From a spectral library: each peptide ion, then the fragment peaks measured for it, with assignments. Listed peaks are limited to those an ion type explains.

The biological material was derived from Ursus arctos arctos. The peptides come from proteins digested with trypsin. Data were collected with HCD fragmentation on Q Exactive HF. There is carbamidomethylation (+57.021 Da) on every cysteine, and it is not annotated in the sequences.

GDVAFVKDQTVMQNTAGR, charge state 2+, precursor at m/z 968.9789
```text
> 175.119 [5] = y1
> 219.113 [7] = internal AF
> 228.171 [5] = internal VK
> 232.141 [6] = y2
> 244.129 [6] = a3
> 272.124 [40] = b3
> 303.177 [7] = y3
> 315.166 [7] = a4
> 318.181 [12] = internal VAF
> 343.161 [44] = b4
> 404.225 [7] = y4
> 462.234 [19] = a5
> 472.217 [9] = b5-H2O
> 473.236 [4] = internal KDQT
> 490.228 [41] = b5
> 518.267 [12] = y5
> 561.303 [11] = a6
> 589.297 [13] = b6
> 646.327 [15] = y6
> 674.835 [31] = y12^2+
> 724.370 [16] = y13^2+
> 777.367 [39] = y7
> 797.903 [17] = y14^2+
> 814.407 [3] = b8-H2O
> 832.420 [14] = b8
> 833.423 [16] = y15^2+
> 874.443 [3] = y16-NH3^2+
> 876.435 [31] = y8
> 882.956 [20] = y16^2+
> 959.978 [11] = precursor-H2O^2+
> 960.471 [21] = b9
> 977.483 [45] = y9
> 1061.523 [4] = b10
> 1087.530 [4] = y10-H2O
> 1088.515 [16] = y10-NH3
> 1105.541 [56] = y10
> 1202.556 [4] = y11-H2O
> 1203.539 [7] = y11-NH3
> 1220.568 [92] = y11
> 1330.652 [4] = y12-H2O
> 1331.641 [9] = y12-NH3
> 1348.663 [100] = y12
> 1430.708 [3] = y13-NH3
> 1447.731 [45] = y13
> 1594.801 [21] = y14
> 1665.839 [5] = y15
```
Estimated probability: 99%

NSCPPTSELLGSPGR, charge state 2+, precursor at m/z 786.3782
```text
> 133.043 [33] = imm C(cam)
> 174.087 [3] = a2
> 175.119 [3] = y1
> 184.073 [1] = b2-H2O
> 199.108 [2] = internal PT
> 202.082 [6] = b2
> 230.096 [2] = internal CP-CO
> 258.091 [1] = internal CP
> 278.151 [1] = internal PPT-H2O
> 296.160 [3] = internal PPT
> 312.166 [2] = y3-NH3
> 329.193 [13] = y3
> 344.103 [12] = b3-H2O
> 345.085 [5] = b3-NH3
> 362.113 [23] = b3
> 383.192 [1] = internal PPTS
> 416.226 [4] = y4
> 473.247 [18] = y5
> 512.234 [3] = internal PPTSE
> 557.299 [10] = y11^2+
> 586.331 [12] = y6
> 596.820 [5] = y12-H2O^2+
> 605.825 [100] = y12^2+
> 625.319 [3] = internal PPTSEL
> 676.837 [3] = y13-H2O^2+
> 685.840 [4] = y13^2+
> 699.415 [10] = y7
> 828.457 [6] = y8
> 915.490 [10] = y9
> 1016.537 [8] = y10
> 1095.578 [2] = y11-H2O
> 1113.590 [37] = y11
> 1192.629 [4] = y12-H2O
> 1210.643 [93] = y12
> 1370.667 [3] = y13
```
Estimated probability: 99%

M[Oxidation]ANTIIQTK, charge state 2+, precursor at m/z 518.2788
```text
> 74.061 [48] = imm T
> 84.045 [11] = imm Q-NH3
> 84.081 [21] = imm K-NH3
> 86.097 [53] = imm L/I
> 87.056 [8] = imm N
> 101.071 [12] = imm Q
> 129.102 [32] = y1-H2O
> 130.086 [15] = y1-NH3
> 147.113 [27] = y1
> 155.081 [16] = b2-CH4SO
> 187.144 [7] = internal TI-CO
> 191.085 [100] = a2
> 212.103 [5] = internal QT-H2O
> 215.139 [8] = internal TI
> 216.098 [11] = internal NT
> 219.080 [52] = b2
> 230.114 [5] = internal QT
> 230.150 [11] = y2-H2O
> 242.150 [13] = internal IQ
> 248.161 [51] = y2
> 269.125 [15] = b3-CH4SO
> 287.135 [5] = internal ANT
> 311.171 [9] = internal NTI-H2O
> 329.182 [14] = internal NTI
> 333.122 [13] = b3
> 343.198 [6] = internal IQT
> 358.209 [26] = y3-H2O
> 359.192 [32] = y3-NH3
> 376.219 [33] = y3
> 416.159 [12] = b4-H2O
> 434.169 [8] = b4
> 442.265 [7] = internal NTII
> 471.292 [6] = y4-H2O
> 486.281 [20] = precursor-CH4SO^2+
> 489.303 [66] = y4
> 509.771 [5] = precursor-NH3^2+
> 529.241 [6] = b5-H2O
> 596.344 [6] = b6-CH4SO
> 602.388 [23] = y5
> 703.436 [28] = y6
> 799.465 [7] = y7-H2O
> 800.456 [12] = y7-NH3
> 817.477 [28] = y7
> 888.517 [10] = y8
```
Estimated probability: 99%

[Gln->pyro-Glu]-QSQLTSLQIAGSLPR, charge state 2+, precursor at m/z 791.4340
```text
> 129.066 [7] = internal AG
> 171.077 [8] = a2
> 173.129 [16] = internal SL-CO
> 175.119 [26] = y1
> 187.144 [9] = internal LT-CO
> 197.128 [7] = internal LT-H2O
> 198.087 [7] = internal SQ-H2O
> 199.071 [5] = b2
> 201.123 [12] = internal SL
> 215.139 [16] = internal LT
> 216.098 [7] = internal SQ
> 242.148 [8] = internal QL
> 255.144 [15] = y2-NH3
> 272.171 [48] = y2
> 309.119 [66] = b3-H2O
> 327.129 [100] = b3
> 329.181 [5] = internal SQL
> 385.256 [16] = y3
> 412.219 [20] = a4
> 430.227 [6] = internal SQLT
> 440.213 [40] = b4
> 472.289 [13] = y4
> 523.251 [31] = b5-H2O
> 529.309 [53] = y5
> 541.261 [52] = b5
> 600.346 [78] = y6
> 610.281 [23] = b6-H2O
> 713.431 [51] = y7
> 723.369 [21] = b7-H2O
> 824.470 [8] = y8-NH3
> 841.490 [78] = y8
> 954.576 [37] = y9
> 982.514 [6] = b9
> 1041.606 [87] = y10
> 1142.654 [58] = y11
```
Estimated probability: 99%